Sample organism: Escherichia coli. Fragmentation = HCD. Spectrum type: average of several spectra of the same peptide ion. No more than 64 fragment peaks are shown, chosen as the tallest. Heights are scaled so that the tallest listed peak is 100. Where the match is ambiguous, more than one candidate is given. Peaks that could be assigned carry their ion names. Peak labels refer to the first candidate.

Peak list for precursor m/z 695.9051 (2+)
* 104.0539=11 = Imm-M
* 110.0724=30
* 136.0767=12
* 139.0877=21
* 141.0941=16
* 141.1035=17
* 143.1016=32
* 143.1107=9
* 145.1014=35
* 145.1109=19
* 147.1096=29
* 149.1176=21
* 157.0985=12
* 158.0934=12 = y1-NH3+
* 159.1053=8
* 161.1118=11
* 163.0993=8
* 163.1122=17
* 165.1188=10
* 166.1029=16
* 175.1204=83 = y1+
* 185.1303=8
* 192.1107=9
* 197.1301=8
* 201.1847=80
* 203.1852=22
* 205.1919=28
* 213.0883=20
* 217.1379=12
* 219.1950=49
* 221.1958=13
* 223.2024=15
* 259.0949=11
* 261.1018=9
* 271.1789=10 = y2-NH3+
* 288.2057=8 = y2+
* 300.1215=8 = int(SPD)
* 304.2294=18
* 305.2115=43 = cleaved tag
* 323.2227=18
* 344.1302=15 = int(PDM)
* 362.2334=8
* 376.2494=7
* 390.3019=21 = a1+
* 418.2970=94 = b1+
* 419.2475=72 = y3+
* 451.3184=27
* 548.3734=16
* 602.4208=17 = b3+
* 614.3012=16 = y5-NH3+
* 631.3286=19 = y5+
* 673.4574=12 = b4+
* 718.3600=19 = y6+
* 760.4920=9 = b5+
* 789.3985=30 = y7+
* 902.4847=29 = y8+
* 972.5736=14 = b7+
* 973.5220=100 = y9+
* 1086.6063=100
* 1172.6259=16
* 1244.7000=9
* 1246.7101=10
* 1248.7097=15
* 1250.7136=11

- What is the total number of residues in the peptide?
  Residue count: 10.

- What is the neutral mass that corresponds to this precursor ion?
  The value is 1389.796 Da, the product of (m/z − 1.00728) and 2.

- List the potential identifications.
  #1 (+304.21)-IALASPDMIR | 99%

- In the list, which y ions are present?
  y1, y2, y3, y5, y6, y7, y8 and y9.

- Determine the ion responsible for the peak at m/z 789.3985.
  m/z 789.3985 corresponds to y7+, i.e. the last 7 residues (ASPDMIR), charge 1+.